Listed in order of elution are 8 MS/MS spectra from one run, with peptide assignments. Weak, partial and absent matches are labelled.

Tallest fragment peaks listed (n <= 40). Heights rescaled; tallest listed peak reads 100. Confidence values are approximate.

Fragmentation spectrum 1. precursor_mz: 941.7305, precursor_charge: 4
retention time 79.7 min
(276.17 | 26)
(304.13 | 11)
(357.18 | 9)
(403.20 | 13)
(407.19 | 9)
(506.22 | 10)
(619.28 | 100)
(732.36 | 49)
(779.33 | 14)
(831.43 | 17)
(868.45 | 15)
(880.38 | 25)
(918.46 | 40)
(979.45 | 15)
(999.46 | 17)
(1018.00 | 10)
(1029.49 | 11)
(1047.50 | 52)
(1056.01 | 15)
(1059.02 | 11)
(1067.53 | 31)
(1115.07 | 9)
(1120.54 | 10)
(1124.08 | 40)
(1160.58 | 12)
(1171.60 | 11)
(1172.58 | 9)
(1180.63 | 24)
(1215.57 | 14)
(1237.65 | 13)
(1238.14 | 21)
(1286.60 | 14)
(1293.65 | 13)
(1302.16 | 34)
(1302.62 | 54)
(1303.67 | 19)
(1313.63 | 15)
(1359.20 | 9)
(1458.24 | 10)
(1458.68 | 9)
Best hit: ETANVETHIYQPVVSHTQVLLNEIESVIPDMEK selected as M+1 0.90
Formula: C165H264N42O56S
Measured neutral mass: 3762.893 Da (M+1 peak)
Order not shown by the fragments: E1-Q11, P12-Q18, P29-D30, M31-K33
Ion assignments:
(276.17 | 26) [?]
(304.13 | 11) [?]
(357.18 | 9) [int(LNE)]
(403.20 | 13) [?]
(407.19 | 9) [y_3]
(506.22 | 10) [?]
(619.28 | 100) [y_5]
(732.36 | 49) [y_6]
(779.33 | 14) [?]
(831.43 | 17) [y_7]
(868.45 | 15) [b_23^3]
(880.38 | 25) [?]
(918.46 | 40) [y_8]
(979.45 | 15) [?]
(999.46 | 17) [?]
(1018.00 | 10) [b_18^2]
(1029.49 | 11) [y_9-H2O]
(1047.50 | 52) [y_9]
(1056.01 | 15) [?]
(1059.02 | 11) [b_19-NH3^2]
(1067.53 | 31) [b_19^2]
(1115.07 | 9) [b_20-H2O^2]
(1120.54 | 10) [?]
(1124.08 | 40) [b_20^2]
(1160.58 | 12) [y_10]
(1171.60 | 11) [b_21-H2O^2]
(1172.58 | 9) [?]
(1180.63 | 24) [b_21^2]
(1215.57 | 14) [?]
(1237.65 | 13) [b_22^2]
(1238.14 | 21) [?]
(1286.60 | 14) [b_11]
(1293.65 | 13) [b_23-NH3^2]
(1302.16 | 34) [b_23^2]
(1302.62 | 54) [?]
(1303.67 | 19) [?]
(1313.63 | 15) [?]
(1359.20 | 9) [?]
(1458.24 | 10) [b_26-NH3^2]
(1458.68 | 9) [?]

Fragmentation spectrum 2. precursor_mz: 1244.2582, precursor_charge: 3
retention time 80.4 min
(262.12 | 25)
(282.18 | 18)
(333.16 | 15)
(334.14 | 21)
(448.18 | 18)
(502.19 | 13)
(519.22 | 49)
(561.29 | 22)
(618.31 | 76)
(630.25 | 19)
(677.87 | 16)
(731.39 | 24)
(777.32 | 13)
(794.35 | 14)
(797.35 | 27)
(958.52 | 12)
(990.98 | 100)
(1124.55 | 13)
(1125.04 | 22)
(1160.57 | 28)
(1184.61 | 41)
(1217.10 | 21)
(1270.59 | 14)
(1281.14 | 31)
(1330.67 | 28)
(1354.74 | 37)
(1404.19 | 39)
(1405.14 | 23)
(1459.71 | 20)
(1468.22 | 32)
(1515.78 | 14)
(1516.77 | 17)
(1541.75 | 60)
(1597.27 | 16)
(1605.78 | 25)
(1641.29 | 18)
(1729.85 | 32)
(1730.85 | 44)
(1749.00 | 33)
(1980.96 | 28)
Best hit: DAFNAQFQFVQLASESSKPSNN[Deamidated]DLMNLLGPTSEK selected as M+2 0.45; alternatively DAFNAQFQFVQLASESSKPSN[Deamidated]NDLMNLLGPTSEK selected as M+2 0.45
Measured neutral mass: 3729.753 Da (M+2 peak)
Ion assignments (top candidate):
(262.12 | 25) [int(FN)]
(282.18 | 18) [?]
(333.16 | 15) [int(AFN)]
(334.14 | 21) [b_3]
(448.18 | 18) [b_4]
(502.19 | 13) [b_5-NH3]
(519.22 | 49) [b_5]
(561.29 | 22) [y_5]
(618.31 | 76) [y_6]
(630.25 | 19) [b_6-NH3]
(677.87 | 16) [?]
(731.39 | 24) [y_7]
(777.32 | 13) [b_7-NH3]
(794.35 | 14) [b_7]
(797.35 | 27) [?]
(958.52 | 12) [y_9]
(990.98 | 100) [b_18-H2O^2]
(1124.55 | 13) [?]
(1125.04 | 22) [y_21^2]
(1160.57 | 28) [y_22^2]
(1184.61 | 41) [?]
(1217.10 | 21) [y_23^2]
(1270.59 | 14) [?]
(1281.14 | 31) [y_24^2]
(1330.67 | 28) [y_25^2]
(1354.74 | 37) [?]
(1404.19 | 39) [y_26^2]
(1405.14 | 23) [?]
(1459.71 | 20) [y_27-NH3^2]
(1468.22 | 32) [y_27^2]
(1515.78 | 14) [?]
(1516.77 | 17) [?]
(1541.75 | 60) [y_28^2]
(1597.27 | 16) [y_29-NH3^2]
(1605.78 | 25) [y_29^2]
(1641.29 | 18) [y_30^2]
(1729.85 | 32) [?]
(1730.85 | 44) [y_16]
(1749.00 | 33) [?]
(1980.96 | 28) [b_18-H2O]

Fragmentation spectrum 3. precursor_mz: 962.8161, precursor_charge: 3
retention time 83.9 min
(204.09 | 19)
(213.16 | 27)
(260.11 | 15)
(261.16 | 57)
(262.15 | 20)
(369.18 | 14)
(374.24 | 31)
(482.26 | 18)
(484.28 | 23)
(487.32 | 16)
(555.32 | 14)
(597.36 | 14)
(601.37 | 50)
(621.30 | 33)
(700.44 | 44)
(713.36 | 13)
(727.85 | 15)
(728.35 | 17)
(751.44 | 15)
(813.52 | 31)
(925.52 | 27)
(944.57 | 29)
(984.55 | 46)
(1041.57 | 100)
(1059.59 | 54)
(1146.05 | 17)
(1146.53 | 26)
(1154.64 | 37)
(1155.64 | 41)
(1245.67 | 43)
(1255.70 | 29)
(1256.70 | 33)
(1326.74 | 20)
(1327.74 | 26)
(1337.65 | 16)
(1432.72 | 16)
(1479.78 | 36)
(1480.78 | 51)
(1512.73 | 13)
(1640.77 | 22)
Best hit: LVSFLLHDPTC[Carbamidomethyl]DGGQWDMLVNLINK selected as M+1 0.99
Formula: C129H201N33O38S2
Measured neutral mass: 2885.426 Da (M+1 peak)
Order not shown by the fragments: L1-V2, S3-D8, P9-G13, N24-K25
Ion assignments:
(204.09 | 19) [?]
(213.16 | 27) [b_2]
(260.11 | 15) [?]
(261.16 | 57) [y_2]
(262.15 | 20) [?]
(369.18 | 14) [?]
(374.24 | 31) [y_3]
(482.26 | 18) [?]
(484.28 | 23) [?]
(487.32 | 16) [y_4]
(555.32 | 14) [?]
(597.36 | 14) [?]
(601.37 | 50) [y_5]
(621.30 | 33) [?]
(700.44 | 44) [y_6]
(713.36 | 13) [?]
(727.85 | 15) [?]
(728.35 | 17) [b_13^2]
(751.44 | 15) [?]
(813.52 | 31) [y_7]
(925.52 | 27) [b_8]
(944.57 | 29) [y_8]
(984.55 | 46) [?]
(1041.57 | 100) [y_9-H2O]
(1059.59 | 54) [y_9]
(1146.05 | 17) [?]
(1146.53 | 26) [?]
(1154.64 | 37) [?]
(1155.64 | 41) [?]
(1245.67 | 43) [y_10]
(1255.70 | 29) [?]
(1256.70 | 33) [?]
(1326.74 | 20) [?]
(1327.74 | 26) [?]
(1337.65 | 16) [?]
(1432.72 | 16) [?]
(1479.78 | 36) [?]
(1480.78 | 51) [?]
(1512.73 | 13) [b_14]
(1640.77 | 22) [b_15]

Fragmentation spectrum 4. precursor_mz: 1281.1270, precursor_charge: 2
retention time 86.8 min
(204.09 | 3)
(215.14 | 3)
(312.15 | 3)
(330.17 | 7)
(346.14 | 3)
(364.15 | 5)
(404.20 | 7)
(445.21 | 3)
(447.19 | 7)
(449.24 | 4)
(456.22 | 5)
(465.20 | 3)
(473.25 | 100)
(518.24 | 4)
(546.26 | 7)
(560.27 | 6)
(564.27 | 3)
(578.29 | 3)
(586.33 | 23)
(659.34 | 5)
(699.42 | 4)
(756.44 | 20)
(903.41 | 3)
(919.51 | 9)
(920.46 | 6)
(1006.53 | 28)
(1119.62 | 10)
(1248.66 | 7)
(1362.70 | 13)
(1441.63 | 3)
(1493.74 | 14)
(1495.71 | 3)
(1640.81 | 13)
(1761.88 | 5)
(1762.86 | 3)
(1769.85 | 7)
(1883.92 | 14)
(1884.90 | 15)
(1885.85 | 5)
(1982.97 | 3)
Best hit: ITDFTVNEFMNEISYGLLPSNR selected as M+1 0.99
Formula: C114H174N28O37S
Measured neutral mass: 2560.239 Da (M+1 peak)
Order not shown by the fragments: I1-T2, F4-T5, P19-R22
Ion assignments:
(204.09 | 3) [?]
(215.14 | 3) [b_2]
(312.15 | 3) [b_3-H2O]
(330.17 | 7) [b_3]
(346.14 | 3) [int(TDF-H2O)]
(364.15 | 5) [int(TDF)]
(404.20 | 7) [?]
(445.21 | 3) [?]
(447.19 | 7) [?]
(449.24 | 4) [?]
(456.22 | 5) [y_4-NH3]
(465.20 | 3) [int(TDFT)]
(473.25 | 100) [y_4]
(518.24 | 4) [?]
(546.26 | 7) [?]
(560.27 | 6) [b_5-H2O]
(564.27 | 3) [?]
(578.29 | 3) [b_5]
(586.33 | 23) [y_5]
(659.34 | 5) [b_6-H2O]
(699.42 | 4) [y_6]
(756.44 | 20) [y_7]
(903.41 | 3) [b_8-NH3]
(919.51 | 9) [y_8]
(920.46 | 6) [?]
(1006.53 | 28) [y_9]
(1119.62 | 10) [y_10]
(1248.66 | 7) [y_11]
(1362.70 | 13) [y_12]
(1441.63 | 3) [b_12]
(1493.74 | 14) [y_13]
(1495.71 | 3) [?]
(1640.81 | 13) [y_14]
(1761.88 | 5) [?]
(1762.86 | 3) [?]
(1769.85 | 7) [y_15]
(1883.92 | 14) [y_16]
(1884.90 | 15) [?]
(1885.85 | 5) [?]
(1982.97 | 3) [y_17]

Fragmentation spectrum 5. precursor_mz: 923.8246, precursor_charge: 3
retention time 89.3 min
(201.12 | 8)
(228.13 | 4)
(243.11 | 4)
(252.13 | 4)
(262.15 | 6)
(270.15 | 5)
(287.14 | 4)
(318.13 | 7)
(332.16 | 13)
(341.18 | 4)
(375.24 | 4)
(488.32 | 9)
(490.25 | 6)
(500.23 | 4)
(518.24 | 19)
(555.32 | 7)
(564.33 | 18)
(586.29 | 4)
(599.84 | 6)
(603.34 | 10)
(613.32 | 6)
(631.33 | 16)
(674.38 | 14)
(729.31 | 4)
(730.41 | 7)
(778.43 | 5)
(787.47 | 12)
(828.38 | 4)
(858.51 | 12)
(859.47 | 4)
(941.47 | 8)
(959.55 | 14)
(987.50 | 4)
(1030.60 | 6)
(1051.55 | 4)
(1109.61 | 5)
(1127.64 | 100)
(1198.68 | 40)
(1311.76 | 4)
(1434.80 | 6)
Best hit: SLMWIVEQSAAQNIAPATALADIVSR[Methyl] 0.45; alternatively SLMWIVEQSAAQNIAPATALAD[Methyl]IVSR 0.20
Measured neutral mass: 2768.452 Da
Ion assignments (top candidate):
(201.12 | 8) [b_2]
(228.13 | 4) [int(NI)]
(243.11 | 4) [int(QN)]
(252.13 | 4) [int(PAT-H2O)]
(262.15 | 6) [?]
(270.15 | 5) [int(PAT)]
(287.14 | 4) [?]
(318.13 | 7) [int(MW)]
(332.16 | 13) [b_3]
(341.18 | 4) [int(APAT)]
(375.24 | 4) [y_3]
(488.32 | 9) [y_4]
(490.25 | 6) [a_4]
(500.23 | 4) [b_4-H2O]
(518.24 | 19) [b_4]
(555.32 | 7) [y_11-H2O^2]
(564.33 | 18) [y_11^2]
(586.29 | 4) [?]
(599.84 | 6) [y_12^2]
(603.34 | 10) [y_5]
(613.32 | 6) [b_5-H2O]
(631.33 | 16) [b_5]
(674.38 | 14) [y_6]
(729.31 | 4) [?]
(730.41 | 7) [b_6]
(778.43 | 5) [?]
(787.47 | 12) [y_7]
(828.38 | 4) [?]
(858.51 | 12) [y_8]
(859.47 | 4) [?]
(941.47 | 8) [?]
(959.55 | 14) [y_9]
(987.50 | 4) [b_8]
(1030.60 | 6) [y_10]
(1051.55 | 4) [?]
(1109.61 | 5) [?]
(1127.64 | 100) [y_11]
(1198.68 | 40) [y_12]
(1311.76 | 4) [y_13]
(1434.80 | 6) [?]

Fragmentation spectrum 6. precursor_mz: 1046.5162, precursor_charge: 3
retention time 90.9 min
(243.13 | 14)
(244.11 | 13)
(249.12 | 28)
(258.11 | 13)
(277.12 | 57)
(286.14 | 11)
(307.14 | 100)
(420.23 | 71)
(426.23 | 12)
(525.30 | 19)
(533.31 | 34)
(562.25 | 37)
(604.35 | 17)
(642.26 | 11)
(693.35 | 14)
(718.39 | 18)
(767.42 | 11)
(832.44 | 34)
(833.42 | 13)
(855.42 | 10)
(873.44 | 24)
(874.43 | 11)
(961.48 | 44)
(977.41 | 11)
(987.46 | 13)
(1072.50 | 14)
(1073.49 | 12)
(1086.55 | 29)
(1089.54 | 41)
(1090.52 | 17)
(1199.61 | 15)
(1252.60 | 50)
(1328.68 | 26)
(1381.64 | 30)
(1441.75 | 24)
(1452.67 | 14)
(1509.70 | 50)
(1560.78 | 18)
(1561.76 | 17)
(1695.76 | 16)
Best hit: FELGDPTINVLELWGAEYQENNALLC[Carbamidomethyl]K selected as M+1 0.99
Formula: C141H214N34O45S
Measured neutral mass: 3136.527 Da (M+1 peak)
Order not shown by the fragments: F1-E2, L3-D5, P6-I8, N9-V10, L11-E12, C26-K27
Ion assignments:
(243.13 | 14) [int(EL)]
(244.11 | 13) [int(WG)]
(249.12 | 28) [a_2]
(258.11 | 13) [int(QE)]
(277.12 | 57) [b_2]
(286.14 | 11) [int(LGD)]
(307.14 | 100) [y_2]
(420.23 | 71) [y_3]
(426.23 | 12) [int(PTIN)]
(525.30 | 19) [int(PTINV)]
(533.31 | 34) [y_4]
(562.25 | 37) [b_5]
(604.35 | 17) [y_5]
(642.26 | 11) [?]
(693.35 | 14) [?]
(718.39 | 18) [y_6]
(767.42 | 11) [?]
(832.44 | 34) [y_7]
(833.42 | 13) [?]
(855.42 | 10) [b_8-H2O]
(873.44 | 24) [b_8]
(874.43 | 11) [?]
(961.48 | 44) [y_8]
(977.41 | 11) [?]
(987.46 | 13) [?]
(1072.50 | 14) [y_9-NH3]
(1073.49 | 12) [?]
(1086.55 | 29) [b_10]
(1089.54 | 41) [y_9]
(1090.52 | 17) [?]
(1199.61 | 15) [?]
(1252.60 | 50) [y_10]
(1328.68 | 26) [b_12]
(1381.64 | 30) [y_11]
(1441.75 | 24) [b_13]
(1452.67 | 14) [y_12]
(1509.70 | 50) [y_13]
(1560.78 | 18) [?]
(1561.76 | 17) [?]
(1695.76 | 16) [?]

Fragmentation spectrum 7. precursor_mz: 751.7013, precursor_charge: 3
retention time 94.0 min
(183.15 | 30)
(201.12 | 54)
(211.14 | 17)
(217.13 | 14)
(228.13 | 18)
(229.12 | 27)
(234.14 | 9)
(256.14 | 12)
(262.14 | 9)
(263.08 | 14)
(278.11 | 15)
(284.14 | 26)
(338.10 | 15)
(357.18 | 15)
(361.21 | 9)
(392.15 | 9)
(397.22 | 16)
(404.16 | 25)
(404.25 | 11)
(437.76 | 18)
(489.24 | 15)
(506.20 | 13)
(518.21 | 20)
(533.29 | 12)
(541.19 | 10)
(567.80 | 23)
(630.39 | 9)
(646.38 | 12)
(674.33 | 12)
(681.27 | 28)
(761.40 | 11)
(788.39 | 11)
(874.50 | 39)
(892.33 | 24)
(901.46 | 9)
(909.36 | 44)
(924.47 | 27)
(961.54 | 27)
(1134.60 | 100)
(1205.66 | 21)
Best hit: C[Pyro-carbamidomethyl]FLNYNNPLPLYDIEGISK 0.70
Measured neutral mass: 2252.082 Da
Ion assignments:
(183.15 | 30) [int(PL-CO)]
(201.12 | 54) [int(IS)]
(211.14 | 17) [int(PL)]
(217.13 | 14) [?]
(228.13 | 18) [int(LN)]
(229.12 | 27) [int(DI)]
(234.14 | 9) [y_2]
(256.14 | 12) [?]
(262.14 | 9) [?]
(263.08 | 14) [a_2]
(278.11 | 15) [int(NY)]
(284.14 | 26) [?]
(338.10 | 15) [?]
(357.18 | 15) [?]
(361.21 | 9) [?]
(392.15 | 9) [?]
(397.22 | 16) [?]
(404.16 | 25) [b_3]
(404.25 | 11) [y_4]
(437.76 | 18) [?]
(489.24 | 15) [?]
(506.20 | 13) [int(NYNN)]
(518.21 | 20) [b_4]
(533.29 | 12) [y_5]
(541.19 | 10) [?]
(567.80 | 23) [y_10^2]
(630.39 | 9) [?]
(646.38 | 12) [y_6]
(674.33 | 12) [?]
(681.27 | 28) [b_5]
(761.40 | 11) [y_7]
(788.39 | 11) [?]
(874.50 | 39) [?]
(892.33 | 24) [b_7-NH3]
(901.46 | 9) [?]
(909.36 | 44) [b_7]
(924.47 | 27) [y_8]
(961.54 | 27) [?]
(1134.60 | 100) [y_10]
(1205.66 | 21) [?]

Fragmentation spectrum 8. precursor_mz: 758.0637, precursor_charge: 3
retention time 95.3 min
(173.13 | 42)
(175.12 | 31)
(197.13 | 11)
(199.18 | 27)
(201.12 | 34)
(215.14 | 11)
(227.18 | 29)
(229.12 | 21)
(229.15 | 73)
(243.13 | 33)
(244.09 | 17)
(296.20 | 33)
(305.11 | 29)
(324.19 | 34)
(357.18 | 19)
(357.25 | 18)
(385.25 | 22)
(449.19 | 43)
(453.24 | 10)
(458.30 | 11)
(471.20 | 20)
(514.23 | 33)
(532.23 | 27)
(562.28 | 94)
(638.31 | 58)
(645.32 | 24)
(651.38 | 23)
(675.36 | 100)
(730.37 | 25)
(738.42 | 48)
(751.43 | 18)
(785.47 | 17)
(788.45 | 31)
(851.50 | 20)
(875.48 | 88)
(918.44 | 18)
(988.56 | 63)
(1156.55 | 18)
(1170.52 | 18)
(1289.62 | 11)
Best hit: TVFSDELDTLGELISYVTLR selected as M+1 0.90
Formula: C102H163N23O35
Measured neutral mass: 2271.169 Da (M+1 peak)
Order not shown by the fragments: T1-V2, F3-L13, Y16-L19
Ion assignments:
(173.13 | 42) [a_2]
(175.12 | 31) [y_1]
(197.13 | 11) [?]
(199.18 | 27) [?]
(201.12 | 34) [b_2]
(215.14 | 11) [?]
(227.18 | 29) [?]
(229.12 | 21) [?]
(229.15 | 73) [?]
(243.13 | 33) [?]
(244.09 | 17) [?]
(296.20 | 33) [?]
(305.11 | 29) [?]
(324.19 | 34) [?]
(357.18 | 19) [?]
(357.25 | 18) [?]
(385.25 | 22) [?]
(449.19 | 43) [?]
(453.24 | 10) [?]
(458.30 | 11) [?]
(471.20 | 20) [?]
(514.23 | 33) [?]
(532.23 | 27) [b_5-H2O]
(562.28 | 94) [?]
(638.31 | 58) [?]
(645.32 | 24) [?]
(651.38 | 23) [y_5]
(675.36 | 100) [?]
(730.37 | 25) [?]
(738.42 | 48) [y_6]
(751.43 | 18) [?]
(785.47 | 17) [?]
(788.45 | 31) [?]
(851.50 | 20) [y_7]
(875.48 | 88) [?]
(918.44 | 18) [?]
(988.56 | 63) [?]
(1156.55 | 18) [?]
(1170.52 | 18) [?]
(1289.62 | 11) [?]

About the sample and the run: Biological source: Psylliodes chrysocephalus. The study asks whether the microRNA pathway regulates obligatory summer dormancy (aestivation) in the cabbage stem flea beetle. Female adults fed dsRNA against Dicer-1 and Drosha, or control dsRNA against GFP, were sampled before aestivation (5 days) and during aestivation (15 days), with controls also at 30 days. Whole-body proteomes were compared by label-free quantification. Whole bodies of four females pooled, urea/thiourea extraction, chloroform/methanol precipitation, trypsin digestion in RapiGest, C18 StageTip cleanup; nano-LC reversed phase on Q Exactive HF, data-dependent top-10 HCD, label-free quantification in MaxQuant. Recorded for this sample: material: whole body, adult females (pool of 4). Protein digestion was performed with trypsin. The spectra were recorded with HCD fragmentation.